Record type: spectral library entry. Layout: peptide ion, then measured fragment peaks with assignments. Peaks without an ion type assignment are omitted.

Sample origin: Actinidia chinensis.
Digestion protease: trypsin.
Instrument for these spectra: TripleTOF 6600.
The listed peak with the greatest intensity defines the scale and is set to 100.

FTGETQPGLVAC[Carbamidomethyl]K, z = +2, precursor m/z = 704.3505
744.406 = 100 (y(7))
1159.575 = 30 (y(11))
973.510 = 24 (y(9))
664.289 = 18 (b(6))
249.120 = 15 (b(2))
378.179 = 15 (y(3))
221.129 = 14 (a(2))
288.119 = 10 (internal TGE)
646.282 = 10 (b(6)-H2O)
435.182 = 9 (b(4))
855.435 = 9 (y(8)-NH3)
872.465 = 9 (y(8))
1030.523 = 9 (b(10))
477.245 = 7 (y(4))
307.144 = 7 (y(2))
647.263 = 6 (b(6)-NH3)
695.349 = 5 (precursor-H2O²⁺)
536.233 = 4 (b(5))
630.819 = 4 (y(12)²⁺)
417.179 = 4 (b(4)-H2O)
647.360 = 4 (y(6))
1101.555 = 3 (b(11))
1012.520 = 2 (b(10)-H2O)
1013.477 = 2 (b(10)-NH3)
1102.575 = 2 (y(10))
147.113 = 2 (y(1))
187.073 = 2 (internal GE)
231.111 = 2 (b(2)-H2O)
306.139 = 2 (b(3))
1083.556 = 2 (b(11)-H2O)
130.087 = 1 (y(1)-NH3)
Est. probability: 99%

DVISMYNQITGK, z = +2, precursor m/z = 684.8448
1041.503 = 100 (y(9))
823.431 = 48 (y(7))
1154.580 = 27 (y(10))
954.468 = 27 (y(8))
187.107 = 26 (a(2))
305.184 = 18 (y(3))
215.101 = 17 (b(2))
660.368 = 12 (y(6))
415.218 = 11 (b(4))
577.799 = 11 (y(10)²⁺)
397.207 = 7 (b(4)-H2O)
204.131 = 6 (y(2))
418.268 = 6 (y(4))
328.191 = 5 (b(3))
1024.462 = 5 (y(9)-NH3)
1023.490 = 5 (y(9)-H2O)
136.078 = 4 (imm. Y)
528.249 = 4 (b(5)-H2O)
300.194 = 4 (a(3))
709.320 = 3 (b(6))
129.102 = 3 (y(1)-H2O)
147.112 = 3 (y(1))
1136.557 = 3 (y(10)-H2O)
1137.578 = 3 (y(10)-NH3)
130.085 = 2 (y(1)-NH3)
521.257 = 2 (y(9)²⁺)
568.787 = 2 (y(10)-H2O²⁺)
806.413 = 2 (y(7)-NH3)
1064.515 = 2 (b(9))
Est. probability: 99%

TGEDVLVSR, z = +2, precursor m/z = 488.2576
474.304 = 100 (y(4))
688.401 = 89 (y(6))
817.445 = 59 (y(7))
361.218 = 49 (y(3))
874.467 = 42 (y(8))
573.367 = 31 (y(5))
159.077 = 29 (b(2))
288.121 = 26 (b(3))
502.215 = 25 (b(5))
403.149 = 25 (b(4))
262.153 = 24 (y(2))
479.254 = 20 (precursor-H2O²⁺)
615.299 = 19 (b(6))
484.204 = 16 (b(5)-H2O)
385.140 = 9 (b(4)-H2O)
714.367 = 7 (b(7))
131.080 = 6 (a(2))
409.230 = 6 (y(7)²⁺)
597.289 = 5 (b(6)-H2O)
175.121 = 5 (y(1))
302.102 = 4 (internal GED)
187.070 = 3 (internal GE)
799.430 = 3 (y(7)-H2O)
856.445 = 3 (y(8)-H2O)
801.411 = 1 (b(8))
Est. probability: 99%